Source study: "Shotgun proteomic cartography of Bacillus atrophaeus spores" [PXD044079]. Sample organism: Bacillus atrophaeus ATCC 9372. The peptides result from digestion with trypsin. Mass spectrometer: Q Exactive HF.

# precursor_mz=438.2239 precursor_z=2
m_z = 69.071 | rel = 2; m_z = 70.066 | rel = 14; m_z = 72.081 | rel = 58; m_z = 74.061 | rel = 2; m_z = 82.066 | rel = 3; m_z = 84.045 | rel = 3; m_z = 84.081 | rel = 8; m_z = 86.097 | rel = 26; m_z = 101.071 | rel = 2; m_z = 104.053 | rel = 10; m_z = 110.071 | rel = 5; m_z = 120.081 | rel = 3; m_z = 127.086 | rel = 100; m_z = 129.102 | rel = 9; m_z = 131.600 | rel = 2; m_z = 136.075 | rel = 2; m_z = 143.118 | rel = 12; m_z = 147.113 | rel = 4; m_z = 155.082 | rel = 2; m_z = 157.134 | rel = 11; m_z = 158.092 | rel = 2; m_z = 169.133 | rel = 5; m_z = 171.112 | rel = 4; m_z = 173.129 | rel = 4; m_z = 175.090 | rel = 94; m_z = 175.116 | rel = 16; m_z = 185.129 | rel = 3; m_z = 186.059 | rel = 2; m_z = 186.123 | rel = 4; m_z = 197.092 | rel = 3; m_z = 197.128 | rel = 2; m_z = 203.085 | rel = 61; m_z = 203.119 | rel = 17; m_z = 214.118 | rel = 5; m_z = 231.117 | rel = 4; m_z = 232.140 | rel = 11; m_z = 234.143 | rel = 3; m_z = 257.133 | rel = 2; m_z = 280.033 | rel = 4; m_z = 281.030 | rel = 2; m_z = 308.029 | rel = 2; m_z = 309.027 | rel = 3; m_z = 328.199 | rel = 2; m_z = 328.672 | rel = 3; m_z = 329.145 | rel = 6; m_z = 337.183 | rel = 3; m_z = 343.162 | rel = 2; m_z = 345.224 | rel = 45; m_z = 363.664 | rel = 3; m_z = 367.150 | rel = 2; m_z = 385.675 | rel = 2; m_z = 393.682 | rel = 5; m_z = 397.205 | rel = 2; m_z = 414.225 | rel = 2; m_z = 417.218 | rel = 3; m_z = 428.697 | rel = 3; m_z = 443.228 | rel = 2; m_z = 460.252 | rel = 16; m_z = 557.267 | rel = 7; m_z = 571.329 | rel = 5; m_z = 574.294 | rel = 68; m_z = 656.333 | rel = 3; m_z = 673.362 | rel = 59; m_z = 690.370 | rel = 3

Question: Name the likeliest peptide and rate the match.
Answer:
- AMVNDLGR 99%

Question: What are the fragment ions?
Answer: a2+ (175.090) | y5+ (574.294) | b2+ (203.085) | y6+ (673.362) | imm V (72.081) | y3+ (345.224) | imm L/I (86.097) | MV-CO internal (203.119) | y1+ (175.116) | y4+ (460.252) | LG-CO internal (143.118) | y2+ (232.140) | imm M (104.053) | y5-NH3+ (557.267) | VND internal (329.145) | VN internal (214.118) | MV internal (231.117) | LG internal (171.112) | VN-CO internal (186.123) | y6-NH3+ (656.333) | y6++ (337.183) | y6-NH3++ (328.672) | y4-NH3+ (443.228) | NDL internal (343.162) | y1-NH3+ (158.092) | y3-NH3+ (328.199)